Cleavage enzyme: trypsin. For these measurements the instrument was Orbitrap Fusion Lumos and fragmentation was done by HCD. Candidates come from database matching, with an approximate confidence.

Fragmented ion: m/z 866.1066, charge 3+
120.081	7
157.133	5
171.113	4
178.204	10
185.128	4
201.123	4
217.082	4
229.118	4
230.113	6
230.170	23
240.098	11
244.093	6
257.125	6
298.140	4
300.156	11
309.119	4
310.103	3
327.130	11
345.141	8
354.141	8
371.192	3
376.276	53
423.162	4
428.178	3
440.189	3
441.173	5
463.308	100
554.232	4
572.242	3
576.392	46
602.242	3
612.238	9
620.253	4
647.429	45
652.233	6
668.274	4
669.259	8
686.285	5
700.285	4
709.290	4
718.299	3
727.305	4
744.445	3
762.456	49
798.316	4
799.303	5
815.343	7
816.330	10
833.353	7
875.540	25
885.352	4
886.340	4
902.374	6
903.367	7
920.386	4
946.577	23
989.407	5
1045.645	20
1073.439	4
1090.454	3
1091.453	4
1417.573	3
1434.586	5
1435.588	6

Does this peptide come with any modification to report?
Yes, the following: a TMT 6/10/11-plex tag on K23.

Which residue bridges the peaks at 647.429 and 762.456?
The gap amounts to 115.027; the matching residue is aspartate (D) at residue mass 115.027.

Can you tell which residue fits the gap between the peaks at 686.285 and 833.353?
Taking the difference yields 147.068, in agreement with phenylalanine (F), residue mass 147.068.

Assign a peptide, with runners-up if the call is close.
QQNSNGGFSSTQDTVVALDALSK[TMT6plex]
Match confidence: firm

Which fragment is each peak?
- 120.081: immonium F
- 157.133: internal AL-CO
- 171.113: internal VA
- 185.128: internal AL
- 201.123: internal TV
- 217.082: internal DT
- 229.118: internal LD
- 230.113: internal TQ
- 230.170: intact tag
- 240.098: b_2-NH3
- 244.093: internal QD
- 257.125: b_2
- 300.156: internal ALD
- 327.130: internal TQD-H2O
- 345.141: internal TQD
- 354.141: b_3-NH3
- 371.192: internal ALDA
- 376.276: y_1
- 440.189: b_4-H2O
- 441.173: b_4-NH3
- 463.308: y_2
- 554.232: b_5-H2O
- 572.242: b_5
- 576.392: y_3
- 612.238: b_6-NH3
- 647.429: y_4
- 668.274: b_7-H2O
- 669.259: b_7-NH3
- 686.285: b_7
- 744.445: y_5-H2O
- 762.456: y_5
- 815.343: b_8-H2O
- 816.330: b_8-NH3
- 833.353: b_8
- 875.540: y_6
- 902.374: b_9-H2O
- 903.367: b_9-NH3
- 920.386: b_9
- 946.577: y_7
- 989.407: b_10-H2O
- 1045.645: y_8
- 1090.454: b_11-H2O
- 1091.453: b_11-H2O iso1
- 1434.586: b_14-H2O
- 1435.588: b_14-H2O iso1

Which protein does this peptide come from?
Murinoglobulin-1 (Mug1, P28665), residues 1243 to 1265; it is shared, with other genes numbering 2.

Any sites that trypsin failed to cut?
None.

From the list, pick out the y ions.
y1, y2, y3, y4, y5, y6, y7 and y8.

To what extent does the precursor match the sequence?
The expected m/z is 866.1066, making the error 0.0 ppm.